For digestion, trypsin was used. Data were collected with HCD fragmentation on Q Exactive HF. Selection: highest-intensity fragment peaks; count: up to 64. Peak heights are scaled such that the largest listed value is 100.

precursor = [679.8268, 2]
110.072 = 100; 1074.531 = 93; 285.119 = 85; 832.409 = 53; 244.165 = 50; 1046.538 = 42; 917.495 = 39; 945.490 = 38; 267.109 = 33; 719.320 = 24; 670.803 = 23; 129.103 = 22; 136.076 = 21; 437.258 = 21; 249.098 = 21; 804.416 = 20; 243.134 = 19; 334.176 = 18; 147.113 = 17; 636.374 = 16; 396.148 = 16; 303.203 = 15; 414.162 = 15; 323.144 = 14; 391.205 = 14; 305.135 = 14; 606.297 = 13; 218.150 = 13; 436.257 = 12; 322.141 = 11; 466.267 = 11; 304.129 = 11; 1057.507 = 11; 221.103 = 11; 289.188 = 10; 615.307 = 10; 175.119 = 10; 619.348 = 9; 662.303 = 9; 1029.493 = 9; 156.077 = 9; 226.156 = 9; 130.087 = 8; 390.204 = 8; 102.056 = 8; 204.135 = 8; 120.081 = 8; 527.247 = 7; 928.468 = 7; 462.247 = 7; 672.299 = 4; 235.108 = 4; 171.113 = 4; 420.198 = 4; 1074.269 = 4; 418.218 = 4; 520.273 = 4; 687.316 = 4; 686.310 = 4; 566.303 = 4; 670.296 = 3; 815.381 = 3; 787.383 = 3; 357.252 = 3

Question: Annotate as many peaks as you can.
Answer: 285.119 -> y2 +HE; 414.162 -> y3 +E; 527.247 -> y4 +I; 662.303 -> b6; 719.320 -> b7 +G; 832.409 -> b8 +I; 945.490 -> b9 +I; 1074.531 -> b10 +E; 606.297 -> b11^2+ +H; 267.109 -> y2-H2O; 396.148 -> y3-H2O; 323.144 -> b6-NH3^2+; 815.381 -> b8-NH3; 928.468 -> b9-NH3; 1057.507 -> b10-NH3; 804.416 -> a8; 917.495 -> a9; 1046.538 -> a10; 171.113 -> internal-GI; 243.134 -> internal-IE; 334.176 -> internal-YGI; 102.056 -> immonium E; 110.072 -> immonium H; 136.076 -> immonium Y

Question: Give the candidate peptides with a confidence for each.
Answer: RNNGGYGIIEHE
Match confidence: high, 99%